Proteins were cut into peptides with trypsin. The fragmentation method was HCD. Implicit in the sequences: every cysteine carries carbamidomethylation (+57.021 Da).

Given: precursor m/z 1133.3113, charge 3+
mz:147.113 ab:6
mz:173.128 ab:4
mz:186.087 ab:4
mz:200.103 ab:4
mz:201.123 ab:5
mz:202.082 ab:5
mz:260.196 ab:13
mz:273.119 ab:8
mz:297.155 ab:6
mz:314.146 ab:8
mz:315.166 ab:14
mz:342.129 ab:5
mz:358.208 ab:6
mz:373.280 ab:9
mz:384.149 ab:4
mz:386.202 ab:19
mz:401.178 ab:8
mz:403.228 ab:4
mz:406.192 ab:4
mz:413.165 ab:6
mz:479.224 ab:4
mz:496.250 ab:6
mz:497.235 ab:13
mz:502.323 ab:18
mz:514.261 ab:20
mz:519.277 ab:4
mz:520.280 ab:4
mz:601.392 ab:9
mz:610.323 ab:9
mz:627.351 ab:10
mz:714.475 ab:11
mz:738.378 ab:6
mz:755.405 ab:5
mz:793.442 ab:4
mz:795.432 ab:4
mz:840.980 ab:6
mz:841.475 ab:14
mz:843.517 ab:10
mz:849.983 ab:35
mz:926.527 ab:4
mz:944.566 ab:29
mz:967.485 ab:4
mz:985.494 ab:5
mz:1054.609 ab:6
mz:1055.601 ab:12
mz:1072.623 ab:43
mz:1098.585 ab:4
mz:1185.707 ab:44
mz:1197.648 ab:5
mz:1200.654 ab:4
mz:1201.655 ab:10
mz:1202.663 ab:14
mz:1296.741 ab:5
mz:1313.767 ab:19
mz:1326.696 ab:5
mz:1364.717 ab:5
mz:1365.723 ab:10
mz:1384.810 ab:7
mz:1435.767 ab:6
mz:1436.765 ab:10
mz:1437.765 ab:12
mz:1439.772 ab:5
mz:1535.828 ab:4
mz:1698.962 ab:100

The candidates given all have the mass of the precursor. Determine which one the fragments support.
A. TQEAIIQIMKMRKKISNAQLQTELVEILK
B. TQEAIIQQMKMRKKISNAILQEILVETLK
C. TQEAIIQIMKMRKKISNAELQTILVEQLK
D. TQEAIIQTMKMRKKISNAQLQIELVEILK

Which one? A, TQEAIIQIMKMRKKISNAQLQTELVEILK. Number of matched b and y ions: 15 for A, 5 for B, 8 for C and 7 for D.

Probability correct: 99%
Fragment annotation:
  147.11 y1
  173.13 int IS-CO
  186.09 int NA
  200.10 int AQ
  201.12 int IS
  202.08 int SN
  260.20 y2
  273.12 int SNA
  297.16 int ISN-H2O
  314.15 int NAQ
  315.17 int ISN
  342.13 b3-NH3
  373.28 y3
  386.20 int ISNA
  401.18 int SNAQ
  413.17 b4-NH3
  502.32 y4
  601.39 y5
  714.48 y6
  793.44 y14^2
  840.98 y15-H2O^2
  841.48 b14-H2O^2
  843.52 y7
  849.98 y15^2
  944.57 y8
  1054.61 y9-H2O
  1055.60 y9-NH3
  1072.62 y9
  1185.71 y10
  1296.74 y11-NH3
  1313.77 y11
  1384.81 y12
  1698.96 y15